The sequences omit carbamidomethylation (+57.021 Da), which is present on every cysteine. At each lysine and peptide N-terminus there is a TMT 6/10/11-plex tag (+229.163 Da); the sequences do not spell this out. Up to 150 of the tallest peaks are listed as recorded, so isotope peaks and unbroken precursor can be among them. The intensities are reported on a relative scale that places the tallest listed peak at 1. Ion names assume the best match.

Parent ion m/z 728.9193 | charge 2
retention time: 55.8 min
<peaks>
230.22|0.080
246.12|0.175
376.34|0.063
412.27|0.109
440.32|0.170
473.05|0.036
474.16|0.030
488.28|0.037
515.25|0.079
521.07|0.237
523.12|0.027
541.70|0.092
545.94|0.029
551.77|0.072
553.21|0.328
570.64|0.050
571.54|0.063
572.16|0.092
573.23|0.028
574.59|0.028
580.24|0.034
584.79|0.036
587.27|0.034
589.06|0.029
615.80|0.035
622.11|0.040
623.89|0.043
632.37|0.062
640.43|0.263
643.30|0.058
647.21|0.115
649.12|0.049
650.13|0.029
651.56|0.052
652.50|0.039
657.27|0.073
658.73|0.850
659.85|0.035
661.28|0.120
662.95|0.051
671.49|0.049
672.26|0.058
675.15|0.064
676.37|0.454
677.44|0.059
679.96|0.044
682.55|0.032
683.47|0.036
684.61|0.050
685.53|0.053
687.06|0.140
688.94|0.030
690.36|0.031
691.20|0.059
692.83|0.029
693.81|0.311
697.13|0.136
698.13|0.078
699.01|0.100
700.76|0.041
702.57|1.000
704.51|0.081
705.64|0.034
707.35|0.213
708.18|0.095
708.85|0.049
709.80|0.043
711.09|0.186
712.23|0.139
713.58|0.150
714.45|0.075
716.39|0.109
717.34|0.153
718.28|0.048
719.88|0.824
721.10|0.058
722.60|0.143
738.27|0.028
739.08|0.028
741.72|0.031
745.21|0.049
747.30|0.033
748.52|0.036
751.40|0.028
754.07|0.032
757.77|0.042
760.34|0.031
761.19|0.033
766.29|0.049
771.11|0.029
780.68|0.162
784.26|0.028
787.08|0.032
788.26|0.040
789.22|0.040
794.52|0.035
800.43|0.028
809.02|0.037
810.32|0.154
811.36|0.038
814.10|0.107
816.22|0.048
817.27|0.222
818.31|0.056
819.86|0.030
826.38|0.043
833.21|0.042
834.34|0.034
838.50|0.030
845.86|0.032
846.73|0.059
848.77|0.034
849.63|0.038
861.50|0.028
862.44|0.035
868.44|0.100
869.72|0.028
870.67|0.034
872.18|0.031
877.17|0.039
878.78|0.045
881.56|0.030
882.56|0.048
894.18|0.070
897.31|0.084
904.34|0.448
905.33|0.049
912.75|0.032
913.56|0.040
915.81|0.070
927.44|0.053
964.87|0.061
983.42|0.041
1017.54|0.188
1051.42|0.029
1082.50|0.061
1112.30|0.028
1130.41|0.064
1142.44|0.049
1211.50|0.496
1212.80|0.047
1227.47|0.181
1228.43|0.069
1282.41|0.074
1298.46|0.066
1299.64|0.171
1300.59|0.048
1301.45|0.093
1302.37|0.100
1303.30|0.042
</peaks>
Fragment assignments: [(246.12, "y2 +AR"), (647.21, "y6"), (760.34, "y7 +I"), (817.27, "y8 +G"), (904.34, "y9 +S"), (1017.54, "y10 +L"), (440.32, "b2 +PL"), (553.21, "b3 +L"), (640.43, "b4 +S"), (697.13, "b5 +G"), (810.32, "b6 +I"), (897.31, "b7 +S"), (1082.50, "b9 +NA"), (1211.50, "b10 +E"), (412.27, "a2"), (719.88, "precursor-18^2"), (698.13, "b5 iso1"), (811.36, "b6 iso1"), (818.31, "y8 iso1"), (905.33, "y9 iso1")]
Candidates, best first: {"PLLSGISNAEAR": "99%"}
Mods: only the fixed ones
Molecular formula: C60[13C]4H110N17[15N]O20
Precursor mass error: -0.5 ppm
Bonds covered: 8 of 11
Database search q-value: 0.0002
From protein: Double-stranded RNA-specific editase 1 (Adarb1, Q91ZS8)
Position in protein: 589-600
Organism: Mus musculus
Order not fixed by the main ion series: P1-L2, N8-A9, A11-R12

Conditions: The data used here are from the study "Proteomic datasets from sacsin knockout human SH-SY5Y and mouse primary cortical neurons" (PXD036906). The sample originates from Mus musculus. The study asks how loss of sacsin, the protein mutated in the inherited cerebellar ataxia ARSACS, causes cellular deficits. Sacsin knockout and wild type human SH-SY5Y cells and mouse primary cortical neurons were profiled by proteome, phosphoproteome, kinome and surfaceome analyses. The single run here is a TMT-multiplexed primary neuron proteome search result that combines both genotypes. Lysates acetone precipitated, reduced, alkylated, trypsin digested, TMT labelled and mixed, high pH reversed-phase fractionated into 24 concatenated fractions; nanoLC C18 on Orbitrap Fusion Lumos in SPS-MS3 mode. Proteins were digested with trypsin. The method of fragmentation was CID. Fragment masses are of low resolution, good to about 0.5 m/z.